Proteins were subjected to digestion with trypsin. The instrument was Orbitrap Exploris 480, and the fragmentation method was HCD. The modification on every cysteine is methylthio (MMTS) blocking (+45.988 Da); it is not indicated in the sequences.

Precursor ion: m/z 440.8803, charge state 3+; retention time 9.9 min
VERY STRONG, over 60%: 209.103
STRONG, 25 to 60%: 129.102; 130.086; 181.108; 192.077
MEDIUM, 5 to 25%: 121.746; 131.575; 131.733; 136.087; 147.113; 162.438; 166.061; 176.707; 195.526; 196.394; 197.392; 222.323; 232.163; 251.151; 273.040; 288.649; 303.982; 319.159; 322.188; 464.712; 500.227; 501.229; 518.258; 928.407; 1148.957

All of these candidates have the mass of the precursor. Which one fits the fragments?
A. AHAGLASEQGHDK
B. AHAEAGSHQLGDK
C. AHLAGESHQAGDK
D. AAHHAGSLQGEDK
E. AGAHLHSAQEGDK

C = AHLAGESHQAGDK.

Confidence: 0.99
Identified fragments:
129.102 y1-18
130.086 y1-17
131.575 y2(2+)
147.113 y1
181.108 a2
209.103 b2
251.151 internal HL
319.159 y3
322.188 b3
464.712 y9(2+)
500.227 y10(2+)
501.229 y5-17
518.258 y5
928.407 y9